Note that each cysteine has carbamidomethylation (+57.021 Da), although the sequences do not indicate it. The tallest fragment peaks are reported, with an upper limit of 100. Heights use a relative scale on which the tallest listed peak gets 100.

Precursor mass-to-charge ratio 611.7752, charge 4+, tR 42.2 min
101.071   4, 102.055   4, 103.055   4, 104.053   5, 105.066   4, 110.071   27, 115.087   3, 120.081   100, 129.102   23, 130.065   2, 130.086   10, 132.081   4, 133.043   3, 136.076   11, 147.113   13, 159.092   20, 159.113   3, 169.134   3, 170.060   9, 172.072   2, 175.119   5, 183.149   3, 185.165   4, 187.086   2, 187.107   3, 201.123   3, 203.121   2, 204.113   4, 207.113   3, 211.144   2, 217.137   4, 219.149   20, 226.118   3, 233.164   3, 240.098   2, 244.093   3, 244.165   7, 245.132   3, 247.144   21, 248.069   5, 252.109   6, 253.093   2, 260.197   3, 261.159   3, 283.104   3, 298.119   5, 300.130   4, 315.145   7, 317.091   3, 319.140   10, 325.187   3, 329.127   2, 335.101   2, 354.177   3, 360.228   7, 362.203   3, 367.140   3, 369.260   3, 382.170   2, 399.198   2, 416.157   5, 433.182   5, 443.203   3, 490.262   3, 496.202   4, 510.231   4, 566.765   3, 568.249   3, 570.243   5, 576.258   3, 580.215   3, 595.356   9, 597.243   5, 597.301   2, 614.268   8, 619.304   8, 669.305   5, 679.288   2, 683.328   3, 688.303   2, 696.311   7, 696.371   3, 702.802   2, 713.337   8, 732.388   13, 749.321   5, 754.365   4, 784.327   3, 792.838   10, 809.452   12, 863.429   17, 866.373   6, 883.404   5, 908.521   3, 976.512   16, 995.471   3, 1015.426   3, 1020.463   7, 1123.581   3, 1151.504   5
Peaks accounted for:
319.140 y2 +HY
433.182 y3 +N
570.243 y4 +H
683.328 y5 +L
754.365 y6 +A
883.404 y7 +E
1020.463 y8 +H
1151.504 y9 +M
576.258 y9++
669.305 y11++ +SV
749.321 y12++ +C
792.838 y13++ +S
866.373 y14++ +F
315.145 b2 +WQ
443.203 b3 +Q
614.268 b5 +GN
713.337 b6 +V
416.157 y3-NH3
784.327 y13-NH3++
298.119 b2-NH3
597.243 b5-NH3
696.311 b6-NH3
159.113 internal SV-CO
172.072 internal GN
187.107 internal SV
219.149 internal VF-CO
247.144 internal VF
248.069 internal SC
252.109 internal HN
300.130 internal QGN
317.091 internal SCS-H2O
335.101 internal SCS
399.198 internal QGNV
101.071 immonium Q
102.055 immonium E
104.053 immonium M
110.071 immonium H
120.081 immonium F
133.043 immonium C(cam)
136.076 immonium Y
159.092 immonium W
Candidate sequences:
  WQQGNVFSCSVMHEALHNHY | firm
PTMs: only the fixed ones
Formula: C107H150N32O31S2
Error: +5.3 ppm
Share of listed intensity explained: 56%
Backbone bonds with an ion: 15 of 19
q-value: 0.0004
Observed mass: 2443.072 Da
Peptide ends: one end was not made by the enzyme

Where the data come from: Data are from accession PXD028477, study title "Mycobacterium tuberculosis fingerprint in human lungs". Organisms in this study: Homo sapiens and Mycobacterium tuberculosis H37Rv. Enzyme: trypsin. MS/MS acquired on Q Exactive HF-X.